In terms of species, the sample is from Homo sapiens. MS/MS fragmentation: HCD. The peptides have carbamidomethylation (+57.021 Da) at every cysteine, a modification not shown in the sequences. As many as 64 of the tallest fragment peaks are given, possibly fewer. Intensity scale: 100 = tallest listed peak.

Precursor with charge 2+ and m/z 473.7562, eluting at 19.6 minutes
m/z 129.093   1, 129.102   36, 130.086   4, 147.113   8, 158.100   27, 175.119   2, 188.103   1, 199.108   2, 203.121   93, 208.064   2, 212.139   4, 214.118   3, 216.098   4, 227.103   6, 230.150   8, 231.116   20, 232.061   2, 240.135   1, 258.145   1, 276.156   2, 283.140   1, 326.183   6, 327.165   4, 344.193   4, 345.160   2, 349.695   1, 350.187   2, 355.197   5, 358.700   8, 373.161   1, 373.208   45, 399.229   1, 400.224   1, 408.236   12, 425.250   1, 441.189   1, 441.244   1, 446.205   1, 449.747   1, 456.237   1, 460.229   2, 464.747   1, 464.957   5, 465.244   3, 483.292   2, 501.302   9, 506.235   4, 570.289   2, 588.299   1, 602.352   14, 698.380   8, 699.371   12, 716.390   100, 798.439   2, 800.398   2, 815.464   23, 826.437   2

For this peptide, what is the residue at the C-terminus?
K (lysine).

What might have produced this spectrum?
MVNTKPEK (secure)

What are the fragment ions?
* 716.390 = y6
* 203.121 = a2
* 373.208 = y3
* 129.102 = y1-H2O
* 815.464 = y7
* 231.116 = b2
* 602.352 = y5
* 408.236 = y7^2
* 699.371 = y6-NH3
* 501.302 = y4
* 358.700 = y6^2
* 698.380 = y6-H2O
* 147.113 = y1
* 230.150 = internal-TK
* 326.183 = internal-NTK-H2O
* 227.103 = internal-PE
* 355.197 = y3-H2O
* 216.098 = internal-NT
* 130.086 = y1-NH3
* 212.139 = internal-TK-H2O
* 344.193 = internal-NTK
* 465.244 = precursor-NH3^2
* 214.118 = internal-VN
* 199.108 = internal-PE-CO
* 350.187 = y6-NH3^2
* 276.156 = y2
* 798.439 = y7-NH3
* 483.292 = y4-H2O
* 345.160 = b3
* 800.398 = b7
* 441.244 = internal-NTKP
* 258.145 = y2-H2O
* 464.747 = precursor-H2O^2
* 349.695 = y6-H2O^2
* 446.205 = b4
* 399.229 = y7-H2O^2
* 188.103 = internal-NT-CO

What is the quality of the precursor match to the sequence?
Error +2.6 ppm vs. calculated m/z 473.7550.

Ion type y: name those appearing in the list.
y1, y2, y3, y4, y5, y6 and y7.

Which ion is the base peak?
Ion y6 is the peak at m/z 716.390: the last 6 residues (NTKPEK), charge 1+.